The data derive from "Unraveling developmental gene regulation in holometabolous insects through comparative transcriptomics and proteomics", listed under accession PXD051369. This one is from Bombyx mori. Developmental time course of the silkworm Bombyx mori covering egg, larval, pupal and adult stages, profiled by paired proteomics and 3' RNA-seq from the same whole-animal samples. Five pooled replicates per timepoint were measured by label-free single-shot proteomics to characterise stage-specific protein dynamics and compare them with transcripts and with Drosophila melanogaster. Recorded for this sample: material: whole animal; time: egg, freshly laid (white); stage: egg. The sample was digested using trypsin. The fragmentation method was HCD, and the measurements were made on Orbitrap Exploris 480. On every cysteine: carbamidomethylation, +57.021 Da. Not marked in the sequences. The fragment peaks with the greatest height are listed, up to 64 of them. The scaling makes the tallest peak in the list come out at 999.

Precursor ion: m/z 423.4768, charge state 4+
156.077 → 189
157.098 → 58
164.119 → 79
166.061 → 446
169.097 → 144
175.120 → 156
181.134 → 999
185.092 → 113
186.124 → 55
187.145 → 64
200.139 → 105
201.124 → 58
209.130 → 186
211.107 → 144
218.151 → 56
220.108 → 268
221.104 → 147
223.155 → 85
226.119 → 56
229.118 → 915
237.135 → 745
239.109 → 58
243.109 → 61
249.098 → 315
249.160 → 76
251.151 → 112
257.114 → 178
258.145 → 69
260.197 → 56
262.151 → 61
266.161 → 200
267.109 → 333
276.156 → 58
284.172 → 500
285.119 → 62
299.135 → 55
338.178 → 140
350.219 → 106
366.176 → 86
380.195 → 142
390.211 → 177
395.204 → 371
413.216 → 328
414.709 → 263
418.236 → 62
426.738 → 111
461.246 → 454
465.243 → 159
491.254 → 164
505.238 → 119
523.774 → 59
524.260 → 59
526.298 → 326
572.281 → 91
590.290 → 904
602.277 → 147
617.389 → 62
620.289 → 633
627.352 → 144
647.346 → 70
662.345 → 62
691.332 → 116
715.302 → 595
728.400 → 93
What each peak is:
y2	284.172
y3	413.216
y4	526.298
y5	627.352
y6	728.400
b2	237.135
b3	350.219
b4	465.243
y2-H2O	266.161
y3-H2O	395.204
y11-H2O++	662.345
b9-H2O++	523.774
b9-NH3++	524.260
internal HLD	366.176
internal IEH	380.195
Best candidate: VHLDKNQQTTIEHK [very strong]
Molecular formula: C72H119N23O24; Calculated monoisotopic mass: 1689.8798 Da; Mass error: -1.0 ppm; Share of listed intensity explained: 25%; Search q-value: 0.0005; Neutral mass: 1689.878 Da